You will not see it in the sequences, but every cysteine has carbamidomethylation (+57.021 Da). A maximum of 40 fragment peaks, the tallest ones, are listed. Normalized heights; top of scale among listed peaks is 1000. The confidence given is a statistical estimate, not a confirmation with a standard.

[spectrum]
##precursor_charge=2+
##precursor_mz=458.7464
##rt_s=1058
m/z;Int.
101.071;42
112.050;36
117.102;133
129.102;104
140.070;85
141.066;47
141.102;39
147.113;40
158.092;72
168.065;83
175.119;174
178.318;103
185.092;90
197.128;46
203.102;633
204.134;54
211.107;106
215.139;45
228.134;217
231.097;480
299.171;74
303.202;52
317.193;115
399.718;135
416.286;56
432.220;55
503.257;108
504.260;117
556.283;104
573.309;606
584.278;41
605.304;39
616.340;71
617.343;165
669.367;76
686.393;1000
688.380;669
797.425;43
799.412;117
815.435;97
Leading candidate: TELNGNLR - 0.99
Calculated monoisotopic mass: 915.4774 Da
Error: +0.9 ppm
Intensity explained: 55%
Bonds covered: 4 of 7
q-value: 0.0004
Measured neutral mass: 915.478 Da
Annotated peaks:
y1-17 158.092
y1 175.119
a2 203.102
int. LN 228.134
b2 231.097
y5-17 556.283
y5 573.309
y6-17 669.367
y6 686.393
y7-18 797.425
y7 815.435

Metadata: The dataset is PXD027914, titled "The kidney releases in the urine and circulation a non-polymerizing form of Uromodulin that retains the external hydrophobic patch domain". Sample details: organism: Homo sapiens; method: Orbitrap Fusion Lumos, trypsin digest, EThcD. Proteins were digested with trypsin. Fragmented using HCD.